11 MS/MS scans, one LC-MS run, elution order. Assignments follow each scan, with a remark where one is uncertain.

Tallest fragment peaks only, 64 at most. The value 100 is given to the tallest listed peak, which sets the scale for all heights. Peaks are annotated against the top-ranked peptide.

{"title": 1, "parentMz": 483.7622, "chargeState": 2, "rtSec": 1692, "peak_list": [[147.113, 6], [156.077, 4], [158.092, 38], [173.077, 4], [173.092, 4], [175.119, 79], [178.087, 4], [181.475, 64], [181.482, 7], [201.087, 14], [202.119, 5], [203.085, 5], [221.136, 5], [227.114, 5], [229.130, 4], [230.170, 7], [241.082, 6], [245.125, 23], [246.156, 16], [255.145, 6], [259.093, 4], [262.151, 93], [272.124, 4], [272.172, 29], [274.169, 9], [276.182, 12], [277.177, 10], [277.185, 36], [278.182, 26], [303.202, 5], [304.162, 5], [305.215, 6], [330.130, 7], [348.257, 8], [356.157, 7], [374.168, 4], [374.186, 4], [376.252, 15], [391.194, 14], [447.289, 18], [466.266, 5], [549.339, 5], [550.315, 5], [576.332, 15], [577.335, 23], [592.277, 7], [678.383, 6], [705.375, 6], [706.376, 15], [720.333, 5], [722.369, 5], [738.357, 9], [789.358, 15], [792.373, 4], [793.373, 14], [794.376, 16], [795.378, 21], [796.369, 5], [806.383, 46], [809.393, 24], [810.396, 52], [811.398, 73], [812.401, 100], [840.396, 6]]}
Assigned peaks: -
Matches: no peptide assigned

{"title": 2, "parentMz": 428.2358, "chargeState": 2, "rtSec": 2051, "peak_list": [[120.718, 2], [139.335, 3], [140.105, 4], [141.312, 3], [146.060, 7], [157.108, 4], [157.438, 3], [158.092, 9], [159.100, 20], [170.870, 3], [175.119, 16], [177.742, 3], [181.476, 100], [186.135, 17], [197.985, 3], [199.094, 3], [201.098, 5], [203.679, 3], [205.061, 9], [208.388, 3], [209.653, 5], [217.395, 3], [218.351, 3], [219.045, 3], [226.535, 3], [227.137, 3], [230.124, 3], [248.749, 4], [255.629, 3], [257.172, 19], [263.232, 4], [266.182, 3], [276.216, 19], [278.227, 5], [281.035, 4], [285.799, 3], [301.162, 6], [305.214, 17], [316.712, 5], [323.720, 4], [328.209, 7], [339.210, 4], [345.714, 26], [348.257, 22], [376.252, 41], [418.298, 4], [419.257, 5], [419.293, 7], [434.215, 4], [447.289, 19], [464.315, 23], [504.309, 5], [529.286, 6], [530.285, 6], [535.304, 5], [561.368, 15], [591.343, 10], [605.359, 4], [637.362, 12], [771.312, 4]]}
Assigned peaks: -
Matches: no peptide assigned

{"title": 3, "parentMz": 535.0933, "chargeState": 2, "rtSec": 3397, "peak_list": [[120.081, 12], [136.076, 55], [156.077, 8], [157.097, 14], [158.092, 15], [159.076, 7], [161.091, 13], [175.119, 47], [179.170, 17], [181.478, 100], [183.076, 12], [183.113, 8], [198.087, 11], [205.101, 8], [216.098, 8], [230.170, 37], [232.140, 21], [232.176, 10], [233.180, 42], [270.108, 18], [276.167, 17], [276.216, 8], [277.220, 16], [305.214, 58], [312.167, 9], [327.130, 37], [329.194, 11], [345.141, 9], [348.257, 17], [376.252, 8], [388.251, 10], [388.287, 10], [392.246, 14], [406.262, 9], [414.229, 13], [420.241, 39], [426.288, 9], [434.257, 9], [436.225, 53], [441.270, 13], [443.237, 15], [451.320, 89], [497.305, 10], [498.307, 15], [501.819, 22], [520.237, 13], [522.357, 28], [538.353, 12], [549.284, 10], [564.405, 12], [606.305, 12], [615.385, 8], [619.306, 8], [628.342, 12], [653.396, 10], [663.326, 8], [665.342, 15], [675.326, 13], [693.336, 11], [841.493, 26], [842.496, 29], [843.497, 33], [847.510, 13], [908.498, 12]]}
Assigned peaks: -
Matches: none found

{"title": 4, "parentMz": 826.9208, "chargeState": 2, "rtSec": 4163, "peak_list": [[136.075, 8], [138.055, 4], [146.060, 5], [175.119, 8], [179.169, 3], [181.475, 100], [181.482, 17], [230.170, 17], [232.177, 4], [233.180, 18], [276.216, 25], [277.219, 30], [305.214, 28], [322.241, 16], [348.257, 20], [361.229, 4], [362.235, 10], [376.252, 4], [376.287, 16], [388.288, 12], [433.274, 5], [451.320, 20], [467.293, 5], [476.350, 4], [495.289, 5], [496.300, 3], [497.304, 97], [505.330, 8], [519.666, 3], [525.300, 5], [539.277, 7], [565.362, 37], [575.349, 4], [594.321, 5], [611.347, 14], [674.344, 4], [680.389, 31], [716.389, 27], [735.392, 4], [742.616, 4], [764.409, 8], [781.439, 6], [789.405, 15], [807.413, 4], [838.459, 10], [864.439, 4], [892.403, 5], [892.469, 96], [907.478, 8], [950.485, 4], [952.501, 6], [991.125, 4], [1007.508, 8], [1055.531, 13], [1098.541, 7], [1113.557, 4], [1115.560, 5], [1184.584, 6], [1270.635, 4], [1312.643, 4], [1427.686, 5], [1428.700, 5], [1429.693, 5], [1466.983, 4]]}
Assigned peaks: -
Matches: no peptide assigned

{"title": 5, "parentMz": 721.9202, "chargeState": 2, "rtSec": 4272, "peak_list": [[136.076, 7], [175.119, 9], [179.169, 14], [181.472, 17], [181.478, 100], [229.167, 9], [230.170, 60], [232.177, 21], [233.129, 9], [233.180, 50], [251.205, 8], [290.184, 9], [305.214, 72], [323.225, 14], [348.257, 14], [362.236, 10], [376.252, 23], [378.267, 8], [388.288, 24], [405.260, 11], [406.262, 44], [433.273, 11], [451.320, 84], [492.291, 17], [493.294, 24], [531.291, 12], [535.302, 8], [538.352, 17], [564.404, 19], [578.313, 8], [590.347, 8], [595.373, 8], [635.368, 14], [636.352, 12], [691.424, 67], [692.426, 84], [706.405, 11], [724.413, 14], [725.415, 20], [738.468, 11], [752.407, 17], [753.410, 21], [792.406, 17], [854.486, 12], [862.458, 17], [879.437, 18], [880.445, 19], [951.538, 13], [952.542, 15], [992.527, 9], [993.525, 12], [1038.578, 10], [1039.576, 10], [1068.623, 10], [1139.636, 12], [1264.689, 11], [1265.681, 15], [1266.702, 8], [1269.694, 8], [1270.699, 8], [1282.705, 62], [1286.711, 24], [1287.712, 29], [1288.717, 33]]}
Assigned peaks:
y1 +K[TMTpro]: 451.320
y2 +I: 564.404
b1 +[TMTpro]-T: 406.262
b3 +TE: 636.352
b5 +EN: 879.437
b6 +I: 992.527
a1: 378.267
intact tag: 305.214
b5 isotope: 880.445
Matches: {"[TMTpro]-TTEENIK[TMTpro]": "very low", "[TMTpro]-TTEQDLK[TMTpro]": "very low"}
The fragments do not clearly separate these candidates.
Looks chimeric with: [TMTpro]-TSPYPGSK[TMTpro], 2+, precursor 722.92. Ions: b2 493.294, y2 538.352, b3 590.347, y3 595.373, y4 692.426, b4 753.410, y6 952.542, y7 1039.576

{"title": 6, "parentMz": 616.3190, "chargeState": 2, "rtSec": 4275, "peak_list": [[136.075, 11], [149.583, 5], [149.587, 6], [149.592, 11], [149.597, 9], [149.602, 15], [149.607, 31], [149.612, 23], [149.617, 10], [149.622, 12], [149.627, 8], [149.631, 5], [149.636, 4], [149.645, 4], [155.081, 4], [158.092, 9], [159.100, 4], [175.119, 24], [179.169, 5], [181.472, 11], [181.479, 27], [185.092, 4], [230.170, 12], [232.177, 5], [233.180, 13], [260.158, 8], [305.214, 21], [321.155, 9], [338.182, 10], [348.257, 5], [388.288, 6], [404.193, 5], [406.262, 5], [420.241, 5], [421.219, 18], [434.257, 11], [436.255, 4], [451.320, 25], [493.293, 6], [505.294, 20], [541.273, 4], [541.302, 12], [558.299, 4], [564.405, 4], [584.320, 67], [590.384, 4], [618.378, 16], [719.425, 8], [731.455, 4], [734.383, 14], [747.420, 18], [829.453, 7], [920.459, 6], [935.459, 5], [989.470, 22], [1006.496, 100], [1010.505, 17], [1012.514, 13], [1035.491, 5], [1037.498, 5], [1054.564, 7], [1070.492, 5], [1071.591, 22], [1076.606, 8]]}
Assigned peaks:
y1 +R: 175.119
y2 +Y: 338.182
b1 +[TMTpro]-E: 434.257
b2 +A: 505.294
b3 +L: 618.378
b4 +E: 747.420
y1-17: 158.092
y2-17: 321.155
y3-64: 421.219
y6-64: 734.383
a1: 406.262
a3: 590.384
a4: 719.425
parent-64^2+: 584.320
immonium Y: 136.075
intact tag: 305.214
Matches: {"[TMTpro]-EALEM[Oxidation]YR": "moderate"}

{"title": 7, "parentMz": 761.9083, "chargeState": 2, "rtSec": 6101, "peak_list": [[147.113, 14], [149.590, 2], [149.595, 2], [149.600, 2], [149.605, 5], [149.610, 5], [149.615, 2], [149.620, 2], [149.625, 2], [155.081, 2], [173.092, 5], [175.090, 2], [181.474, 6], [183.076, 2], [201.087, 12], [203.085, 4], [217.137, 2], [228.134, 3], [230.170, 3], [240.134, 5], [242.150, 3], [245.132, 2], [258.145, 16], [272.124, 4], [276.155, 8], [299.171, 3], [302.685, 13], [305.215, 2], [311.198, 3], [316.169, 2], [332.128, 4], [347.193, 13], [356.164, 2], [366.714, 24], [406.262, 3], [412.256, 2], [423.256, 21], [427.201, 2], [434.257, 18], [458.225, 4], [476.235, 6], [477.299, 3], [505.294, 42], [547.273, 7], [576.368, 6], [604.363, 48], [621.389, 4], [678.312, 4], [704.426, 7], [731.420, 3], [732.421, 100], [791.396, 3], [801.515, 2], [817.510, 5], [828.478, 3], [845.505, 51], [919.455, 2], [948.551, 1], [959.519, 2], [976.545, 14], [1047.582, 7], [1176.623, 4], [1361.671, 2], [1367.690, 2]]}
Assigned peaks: -
Matches: none found

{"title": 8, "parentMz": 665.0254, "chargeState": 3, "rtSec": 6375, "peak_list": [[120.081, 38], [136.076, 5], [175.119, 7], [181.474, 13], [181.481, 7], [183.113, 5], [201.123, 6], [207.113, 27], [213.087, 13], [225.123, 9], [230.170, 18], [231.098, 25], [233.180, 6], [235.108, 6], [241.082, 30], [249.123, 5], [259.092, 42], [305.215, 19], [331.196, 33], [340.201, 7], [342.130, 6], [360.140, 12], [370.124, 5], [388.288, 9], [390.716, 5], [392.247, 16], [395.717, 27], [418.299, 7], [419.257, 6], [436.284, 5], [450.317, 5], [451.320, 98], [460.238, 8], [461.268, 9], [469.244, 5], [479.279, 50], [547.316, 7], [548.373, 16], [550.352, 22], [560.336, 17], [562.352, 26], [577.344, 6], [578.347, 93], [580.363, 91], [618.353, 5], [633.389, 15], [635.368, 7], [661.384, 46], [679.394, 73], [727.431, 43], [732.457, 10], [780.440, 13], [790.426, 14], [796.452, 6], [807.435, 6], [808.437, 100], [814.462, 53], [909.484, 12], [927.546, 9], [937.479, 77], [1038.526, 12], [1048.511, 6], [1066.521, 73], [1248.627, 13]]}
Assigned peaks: -
Matches: unidentified

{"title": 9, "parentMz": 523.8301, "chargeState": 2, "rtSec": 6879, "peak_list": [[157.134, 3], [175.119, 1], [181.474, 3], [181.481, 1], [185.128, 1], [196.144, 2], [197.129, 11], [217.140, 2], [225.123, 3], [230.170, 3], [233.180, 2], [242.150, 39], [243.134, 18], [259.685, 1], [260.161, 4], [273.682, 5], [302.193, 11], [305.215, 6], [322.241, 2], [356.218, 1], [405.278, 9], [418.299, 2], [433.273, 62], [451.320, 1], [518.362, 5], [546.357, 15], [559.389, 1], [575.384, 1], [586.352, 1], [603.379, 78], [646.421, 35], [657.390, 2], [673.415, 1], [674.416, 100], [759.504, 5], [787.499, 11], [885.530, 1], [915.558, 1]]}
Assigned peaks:
y2 +QL: 260.161
b1 +[TMTpro]-Q: 433.273
b2 +I: 546.357
b3 +G: 603.379
b4 +A: 674.416
b5 +L: 787.499
b6 +Q: 915.558
y2-18: 242.150
y2-17: 243.134
y3-17: 356.218
b3-17: 586.352
b4-17: 657.390
a1: 405.278
a2: 518.362
a3: 575.384
a4: 646.421
a5: 759.504
int AL-28: 157.134
int AL: 185.128
intact tag: 305.215
Matches: {"[TMTpro]-QIGALQL": "high"}

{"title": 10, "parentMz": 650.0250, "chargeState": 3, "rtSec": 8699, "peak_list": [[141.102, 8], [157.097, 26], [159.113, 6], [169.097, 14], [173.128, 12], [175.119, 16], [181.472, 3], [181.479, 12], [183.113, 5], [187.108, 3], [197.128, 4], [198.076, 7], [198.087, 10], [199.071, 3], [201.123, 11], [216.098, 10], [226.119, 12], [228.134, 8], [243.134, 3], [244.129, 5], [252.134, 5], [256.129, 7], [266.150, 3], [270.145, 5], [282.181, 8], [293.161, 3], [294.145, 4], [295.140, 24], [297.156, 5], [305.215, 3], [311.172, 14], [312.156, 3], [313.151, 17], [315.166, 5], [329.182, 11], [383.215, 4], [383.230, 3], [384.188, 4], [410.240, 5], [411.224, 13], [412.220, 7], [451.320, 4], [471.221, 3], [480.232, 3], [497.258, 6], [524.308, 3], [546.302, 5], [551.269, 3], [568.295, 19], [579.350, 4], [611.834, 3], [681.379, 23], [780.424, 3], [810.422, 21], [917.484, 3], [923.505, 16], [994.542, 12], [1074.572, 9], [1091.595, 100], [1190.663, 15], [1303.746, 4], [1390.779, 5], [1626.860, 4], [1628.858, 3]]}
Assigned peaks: -
Matches: no confident match

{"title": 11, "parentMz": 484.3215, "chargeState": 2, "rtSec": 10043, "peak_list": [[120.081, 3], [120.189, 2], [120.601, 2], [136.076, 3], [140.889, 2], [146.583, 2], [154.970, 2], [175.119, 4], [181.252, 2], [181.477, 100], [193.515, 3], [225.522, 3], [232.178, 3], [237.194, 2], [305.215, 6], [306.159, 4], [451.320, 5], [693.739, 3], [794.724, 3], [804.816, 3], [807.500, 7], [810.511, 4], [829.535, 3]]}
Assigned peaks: -
Matches: no reliable match

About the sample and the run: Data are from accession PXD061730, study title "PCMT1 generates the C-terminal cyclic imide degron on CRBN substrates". Species in the dataset: Homo sapiens and Mus musculus. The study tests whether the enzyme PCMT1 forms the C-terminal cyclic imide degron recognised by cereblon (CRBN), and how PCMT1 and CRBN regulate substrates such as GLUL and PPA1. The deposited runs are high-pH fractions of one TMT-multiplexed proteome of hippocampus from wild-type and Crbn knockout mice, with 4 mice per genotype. Experimental condition: run type: fraction series; material: hippocampus; tmt channels: wild type and Crbn knockout mice (4 each); fraction: 14. Protease: trypsin. Recorded with HCD fragmentation (instrument: Orbitrap Eclipse).